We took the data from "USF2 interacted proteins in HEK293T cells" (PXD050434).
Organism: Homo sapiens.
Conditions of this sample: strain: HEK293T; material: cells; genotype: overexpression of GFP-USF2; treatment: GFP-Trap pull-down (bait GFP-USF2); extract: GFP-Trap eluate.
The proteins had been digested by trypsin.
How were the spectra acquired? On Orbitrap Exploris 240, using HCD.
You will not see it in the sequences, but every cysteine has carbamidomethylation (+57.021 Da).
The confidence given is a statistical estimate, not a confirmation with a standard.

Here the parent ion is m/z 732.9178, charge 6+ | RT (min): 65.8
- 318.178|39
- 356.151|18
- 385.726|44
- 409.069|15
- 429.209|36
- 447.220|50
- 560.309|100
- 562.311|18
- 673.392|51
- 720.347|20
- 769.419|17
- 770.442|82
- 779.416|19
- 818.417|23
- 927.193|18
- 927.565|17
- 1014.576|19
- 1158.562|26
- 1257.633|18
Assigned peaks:
- 318.178: y3
- 447.220: y4
- 560.309: y5
- 673.392: y6
- 770.442: y7
- 385.726: y7++
- 1158.562: y11
- 1257.633: y12
- 429.209: y4-H2O
- 562.311: b10-H2O++
Interpretation: VIGFKPEEIQTVYKILAAILHLGNLKFVVDGDTPLIENGK (0.60)